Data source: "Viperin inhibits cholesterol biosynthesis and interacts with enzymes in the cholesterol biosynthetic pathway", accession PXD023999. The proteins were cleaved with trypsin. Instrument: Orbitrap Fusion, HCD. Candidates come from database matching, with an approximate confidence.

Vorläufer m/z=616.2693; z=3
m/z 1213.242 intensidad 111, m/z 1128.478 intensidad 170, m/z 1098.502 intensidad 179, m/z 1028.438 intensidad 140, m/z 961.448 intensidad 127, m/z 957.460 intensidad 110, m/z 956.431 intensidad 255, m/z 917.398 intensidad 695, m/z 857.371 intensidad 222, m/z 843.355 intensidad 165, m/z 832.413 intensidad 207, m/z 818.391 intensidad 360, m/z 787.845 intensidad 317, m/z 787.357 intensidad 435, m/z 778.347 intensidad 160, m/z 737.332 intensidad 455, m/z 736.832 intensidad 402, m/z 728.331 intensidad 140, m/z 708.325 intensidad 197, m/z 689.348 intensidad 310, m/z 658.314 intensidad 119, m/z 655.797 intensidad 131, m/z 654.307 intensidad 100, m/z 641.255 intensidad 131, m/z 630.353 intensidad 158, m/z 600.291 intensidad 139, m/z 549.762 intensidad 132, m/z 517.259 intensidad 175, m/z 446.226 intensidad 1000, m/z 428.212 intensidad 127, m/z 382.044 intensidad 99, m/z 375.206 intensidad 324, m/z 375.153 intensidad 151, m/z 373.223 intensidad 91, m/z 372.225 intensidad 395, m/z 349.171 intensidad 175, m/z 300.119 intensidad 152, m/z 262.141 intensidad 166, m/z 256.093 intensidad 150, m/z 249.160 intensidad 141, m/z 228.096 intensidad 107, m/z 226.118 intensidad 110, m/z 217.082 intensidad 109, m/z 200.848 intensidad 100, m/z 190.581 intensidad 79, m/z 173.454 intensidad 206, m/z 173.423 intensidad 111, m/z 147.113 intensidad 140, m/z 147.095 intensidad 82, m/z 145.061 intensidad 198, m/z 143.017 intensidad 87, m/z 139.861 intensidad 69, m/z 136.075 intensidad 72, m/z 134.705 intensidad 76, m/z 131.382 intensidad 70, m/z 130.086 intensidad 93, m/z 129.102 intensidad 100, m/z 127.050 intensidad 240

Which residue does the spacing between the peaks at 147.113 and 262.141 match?
The difference is 115.028, which corresponds to aspartate (D), residue mass 115.027.

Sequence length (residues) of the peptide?
Number of residues: 18.

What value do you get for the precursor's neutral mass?
1845.786 Da, where the mass equals 3 times (m/z − 1.00728).

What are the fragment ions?
127.050 b2-H2O | 129.102 y1-H2O | 130.086 y1-NH3 | 145.061 b2 | 147.113 y1 | 217.082 internal SE | 256.093 b3-H2O | 262.141 y2 | 300.119 internal PSD | 349.171 y3 | 375.153 b4 | 428.212 y4-H2O | 446.226 y4 | 517.259 y5 | 549.762 y10 2+ | 600.291 y11 2+ | 630.353 y6 | 655.797 y12-H2O 2+ | 708.325 y13 2+ | 736.832 y14 2+ | 737.332 y14 2+ M+1 | 778.347 y15-H2O 2+ | 787.357 y15 2+ | 832.413 y8 | 843.355 y16-NH3 2+ | 961.448 y9 | 1098.502 y10

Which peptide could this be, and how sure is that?
GSETGSETHESDLAPSDK
Certainty: very high, 99%

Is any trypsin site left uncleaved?
None were missed.

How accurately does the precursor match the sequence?
That is an error of -0.2 ppm, since the calculated m/z is 616.2694.

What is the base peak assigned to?
That peak, m/z 446.226, is y4: the last 4 residues (PSDK), charge 1+.